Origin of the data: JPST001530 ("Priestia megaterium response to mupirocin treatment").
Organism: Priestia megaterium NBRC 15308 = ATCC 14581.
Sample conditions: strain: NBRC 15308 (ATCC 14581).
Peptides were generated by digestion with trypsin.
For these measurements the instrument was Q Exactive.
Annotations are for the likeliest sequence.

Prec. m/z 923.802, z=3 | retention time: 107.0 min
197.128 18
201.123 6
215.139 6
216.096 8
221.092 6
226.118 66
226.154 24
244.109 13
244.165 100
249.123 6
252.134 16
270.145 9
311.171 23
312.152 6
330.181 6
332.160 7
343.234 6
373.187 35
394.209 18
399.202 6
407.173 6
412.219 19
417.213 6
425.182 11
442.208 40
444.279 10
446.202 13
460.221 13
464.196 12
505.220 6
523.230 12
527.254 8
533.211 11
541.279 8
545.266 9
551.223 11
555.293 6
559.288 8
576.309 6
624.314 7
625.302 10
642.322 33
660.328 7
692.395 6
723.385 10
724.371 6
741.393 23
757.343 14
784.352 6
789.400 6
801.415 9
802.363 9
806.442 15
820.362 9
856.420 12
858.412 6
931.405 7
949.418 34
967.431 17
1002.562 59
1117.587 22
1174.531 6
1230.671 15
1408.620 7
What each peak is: 244.165 is y2 +PK; 343.234 is y3 +V; 444.279 is y4 +T; 692.395 is y6 +TF; 806.442 is y7 +N; 1002.562 is y9 +PV; 1117.587 is y10 +D; 1230.671 is y11 +L; 221.092 is b2 +YG; 407.173 is b3 +W; 464.196 is b4 +G; 551.223 is b5 +S; 820.362 is b8 +PAT; 967.431 is b9 +F; 226.154 is y2-H2O; 533.211 is b5-H2O; 949.418 is b9-H2O; 1174.531 is b11-H2O; 1408.620 is b13-H2O; 523.230 is a5; 252.134 is int. PAT-H2O; 270.145 is int. PAT; 311.171 is int. PVN; 312.152 is int. DPV; 373.187 is int. FPQ; 412.219 is int. PVNT; 417.213 is int. PATF; 460.221 is int. PQFS; 559.288 is int. PVNTF; 642.322 is int. PATFPQ
Shortlist: {"YGWGSPATFPQFSILDPVNTFTVPK": "confident"}
Modified residues: none
Elemental formula: C133H189N29O36
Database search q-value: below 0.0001
Measured neutral mass: 2768.384 Da
Order taken from the database: Y1-G2, P6-T8, P10-I14, P17-V18, T20-F21, P24-K25